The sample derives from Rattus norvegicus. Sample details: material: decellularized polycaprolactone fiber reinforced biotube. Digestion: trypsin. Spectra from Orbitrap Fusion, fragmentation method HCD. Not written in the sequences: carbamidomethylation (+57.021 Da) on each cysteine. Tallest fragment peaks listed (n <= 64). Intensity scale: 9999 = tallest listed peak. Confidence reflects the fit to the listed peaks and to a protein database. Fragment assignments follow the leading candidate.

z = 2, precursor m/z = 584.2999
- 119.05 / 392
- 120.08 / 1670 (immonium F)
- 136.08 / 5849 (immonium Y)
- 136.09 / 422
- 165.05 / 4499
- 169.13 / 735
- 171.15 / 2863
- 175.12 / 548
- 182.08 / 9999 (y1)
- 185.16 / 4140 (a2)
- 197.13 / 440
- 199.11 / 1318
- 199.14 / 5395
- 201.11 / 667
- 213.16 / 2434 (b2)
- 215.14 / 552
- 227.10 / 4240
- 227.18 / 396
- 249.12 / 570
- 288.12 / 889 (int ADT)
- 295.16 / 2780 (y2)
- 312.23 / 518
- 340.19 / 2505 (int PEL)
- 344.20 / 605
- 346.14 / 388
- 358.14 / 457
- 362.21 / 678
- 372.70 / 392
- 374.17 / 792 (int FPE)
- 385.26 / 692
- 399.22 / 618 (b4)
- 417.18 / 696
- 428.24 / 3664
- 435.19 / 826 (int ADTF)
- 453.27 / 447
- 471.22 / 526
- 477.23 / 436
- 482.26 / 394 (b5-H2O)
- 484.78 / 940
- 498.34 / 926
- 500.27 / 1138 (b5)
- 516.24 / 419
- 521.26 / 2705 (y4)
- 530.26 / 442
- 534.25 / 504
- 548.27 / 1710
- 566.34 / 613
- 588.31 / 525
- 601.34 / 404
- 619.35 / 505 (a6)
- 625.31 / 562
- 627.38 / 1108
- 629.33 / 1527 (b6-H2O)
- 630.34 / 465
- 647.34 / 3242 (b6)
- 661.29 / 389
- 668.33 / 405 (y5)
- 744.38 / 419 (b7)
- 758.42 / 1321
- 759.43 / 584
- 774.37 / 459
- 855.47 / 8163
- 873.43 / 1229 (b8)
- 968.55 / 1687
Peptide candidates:
#1 LVADTFPELY, very high
Modifications: none | Calculated monoisotopic mass: 1166.5859 Da | Intensity explained: 45% | Cleavages seen: 7 of 9 | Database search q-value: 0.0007 | Source protein: Laminin subunit alpha-5 (Lama5, F1MAN8) | Taxon: Rattus norvegicus | Measured neutral mass: 1166.585 Da | Specificity: one end was not made by the enzyme